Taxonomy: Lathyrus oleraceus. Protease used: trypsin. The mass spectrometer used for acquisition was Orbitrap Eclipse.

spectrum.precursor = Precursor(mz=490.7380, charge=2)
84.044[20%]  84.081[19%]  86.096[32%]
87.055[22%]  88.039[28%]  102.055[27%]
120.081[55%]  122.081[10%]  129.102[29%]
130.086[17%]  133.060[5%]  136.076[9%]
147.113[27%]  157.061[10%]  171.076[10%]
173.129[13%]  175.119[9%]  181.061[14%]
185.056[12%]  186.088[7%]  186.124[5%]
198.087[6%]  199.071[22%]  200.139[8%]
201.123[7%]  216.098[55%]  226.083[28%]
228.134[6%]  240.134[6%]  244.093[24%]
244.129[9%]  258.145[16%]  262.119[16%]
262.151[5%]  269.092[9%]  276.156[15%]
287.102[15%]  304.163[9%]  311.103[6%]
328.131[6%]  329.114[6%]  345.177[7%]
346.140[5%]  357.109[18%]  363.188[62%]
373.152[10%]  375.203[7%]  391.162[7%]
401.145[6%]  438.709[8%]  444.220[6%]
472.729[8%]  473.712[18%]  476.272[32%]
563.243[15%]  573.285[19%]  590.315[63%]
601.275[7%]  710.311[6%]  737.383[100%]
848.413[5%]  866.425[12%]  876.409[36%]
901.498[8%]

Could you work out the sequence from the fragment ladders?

The precursor's neutral mass is 979.461 Da, given m/z 490.7380 and charge 2+.

y series, read from the C-terminus, starting from water plus a proton (19.018):
y1 147.113: +128.095 = K
y2 276.156: +129.043 = E
y3 363.188: +87.032 = S
y4 476.272: +113.084 = L/I
y5 590.315: +114.043 = N
y6 737.383: +147.068 = F
y7 866.425: +129.042 = E
Intact peptide (MH+) less the final y ion: 114.04 = N

b ions: N-terminus first, starting mass one proton (1.007):
b2 244.093: +243.086 = a gap that fits D + Q, or E + N, or G + W (order open)
b3 391.162: +147.069 = F

Record: peptide NEFNLSEK, matched; mass 979.461 Da, calculated. The steps do not tell L from I, so the letters chosen there are not shown by the ladders.

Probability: 99%
Fragment matches: 737.383 y6, 590.315 y5, 363.188 y3, 120.081 immonium F, 216.098 a2, 86.096 immonium L/I, 476.272 y4, 129.102 y1-H2O, 226.083 b2-H2O, 147.113 y1, 102.055 immonium E, 244.093 b2, 87.055 a1, 84.044 immonium E-H2O, 84.081 immonium K-NH3, 573.285 y5-NH3, 130.086 y1-NH3, 262.119 internal FN, 258.145 y2-H2O, 276.156 y2, 173.129 internal LS-CO, 866.425 y7, 373.152 b3-H2O, 200.139 internal NL-CO, 391.162 b3, 375.203 internal FNL, 201.123 internal LS, 345.177 y3-H2O, 228.134 internal NL, 848.413 y7-H2O